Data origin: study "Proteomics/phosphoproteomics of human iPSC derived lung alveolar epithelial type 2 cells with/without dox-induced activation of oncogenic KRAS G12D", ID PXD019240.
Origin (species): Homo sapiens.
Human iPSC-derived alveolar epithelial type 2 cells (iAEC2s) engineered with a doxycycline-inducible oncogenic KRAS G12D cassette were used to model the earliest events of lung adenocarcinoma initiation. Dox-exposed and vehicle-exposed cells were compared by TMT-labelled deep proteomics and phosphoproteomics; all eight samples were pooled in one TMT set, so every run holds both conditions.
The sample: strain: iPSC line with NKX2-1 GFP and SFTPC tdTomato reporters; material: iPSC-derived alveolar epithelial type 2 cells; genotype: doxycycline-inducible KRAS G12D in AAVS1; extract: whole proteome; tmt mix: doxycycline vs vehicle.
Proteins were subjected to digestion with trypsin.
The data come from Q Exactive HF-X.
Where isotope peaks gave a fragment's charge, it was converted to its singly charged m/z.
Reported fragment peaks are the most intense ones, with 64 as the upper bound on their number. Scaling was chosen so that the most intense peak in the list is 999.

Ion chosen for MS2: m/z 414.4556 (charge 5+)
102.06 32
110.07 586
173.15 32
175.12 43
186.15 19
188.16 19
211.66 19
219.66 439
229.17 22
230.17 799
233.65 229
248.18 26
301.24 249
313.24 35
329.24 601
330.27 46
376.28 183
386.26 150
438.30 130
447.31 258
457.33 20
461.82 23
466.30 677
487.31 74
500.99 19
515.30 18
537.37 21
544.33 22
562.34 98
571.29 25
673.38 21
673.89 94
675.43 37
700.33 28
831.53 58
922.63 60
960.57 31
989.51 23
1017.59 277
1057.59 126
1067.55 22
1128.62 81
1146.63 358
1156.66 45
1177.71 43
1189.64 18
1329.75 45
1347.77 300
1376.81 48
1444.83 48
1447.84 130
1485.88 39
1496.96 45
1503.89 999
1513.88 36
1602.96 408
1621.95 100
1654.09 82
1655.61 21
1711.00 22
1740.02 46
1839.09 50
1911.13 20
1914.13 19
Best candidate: [+229.1629]-VHVK[+229.1629]EGERLDAK[+229.1629]
Confidence in the match: high, 99%
Elemental formula: C83[13C]12H161N22[15N]3O25
Mass error: +0.3 ppm
Share of listed intensity explained: 75%
Backbone bonds with an ion: 11 of 11
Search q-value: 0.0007
Protein's organism: Homo sapiens
Residues the ladder does not order: none
Fragment annotation: 376.28 y1, 447.31 y2, 562.34 y3, 675.43 y4, 831.53 y5, 960.57 y6, 1017.59 y7, 1146.63 y8, 1503.89 y9, 1602.96 y10, 1740.02 y11, 329.24 b1, 466.30 b2, 233.65 b2^2, 922.63 b4, 461.82 b4^2, 1621.95 b10, 544.33 y3-H2O, 1128.62 y8-H2O, 1485.88 y9-H2O, 1376.81 b8-NH3, 301.24 a1, 438.30 a2, 537.37 a3, 457.33 int VK[+229.1629], 487.31 int K[+229.1629]E, 102.06 Imm-E, 110.07 Imm-H, 230.17 whole tag